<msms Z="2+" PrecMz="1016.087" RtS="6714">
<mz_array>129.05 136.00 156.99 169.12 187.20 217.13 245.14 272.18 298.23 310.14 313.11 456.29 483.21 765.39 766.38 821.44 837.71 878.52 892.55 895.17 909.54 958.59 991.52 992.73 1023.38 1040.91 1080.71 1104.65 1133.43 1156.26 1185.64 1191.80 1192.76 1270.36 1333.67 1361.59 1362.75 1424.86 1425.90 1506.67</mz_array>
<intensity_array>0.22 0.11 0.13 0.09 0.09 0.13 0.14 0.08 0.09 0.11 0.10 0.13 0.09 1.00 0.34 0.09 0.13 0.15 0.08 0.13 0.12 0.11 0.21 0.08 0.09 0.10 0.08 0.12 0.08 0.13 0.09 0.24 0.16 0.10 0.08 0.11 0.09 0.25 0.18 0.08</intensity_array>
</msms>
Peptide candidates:
1. LMIPNTGISLLIPPDAIPR, 99%
Mods: none | Elemental formula: C93H159N23O25S | Calculated mass: 2030.1598 Da | Share of listed intensity explained: 50% | Bonds covered: 9 of 18 | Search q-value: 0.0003 | From protein: Netrin receptor UNC5A (Unc5a, Q8K1S4) | Position in protein: 510-528 | Protein's organism: Mus musculus | Order not shown by the fragments: L1-M2, P4-I8, P13-D15, A16-I17, P18-R19
Fragment matches:
- a2, 217.13
- b2, 245.14
- y2, 272.18
- y4, 456.29
- y7, 765.39
- y7 isotope, 766.38
- y16^2, 837.71
- y8, 878.52
- b9-18, 909.54
- y9, 991.52
- y10, 1104.65
- y11, 1191.80
- y11 isotope, 1192.76

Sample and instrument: Organism: Mus musculus. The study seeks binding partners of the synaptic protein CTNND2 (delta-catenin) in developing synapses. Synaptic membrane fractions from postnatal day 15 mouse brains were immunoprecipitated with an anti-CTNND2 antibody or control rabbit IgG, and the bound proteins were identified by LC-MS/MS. Recorded for this sample: strain: Swiss; material: brain synaptic membrane fraction; time: postnatal day 15. Proteolysis: trypsin. How were the spectra acquired? On Orbitrap Fusion, using HCD. Fragment tolerance: 0.5 m/z.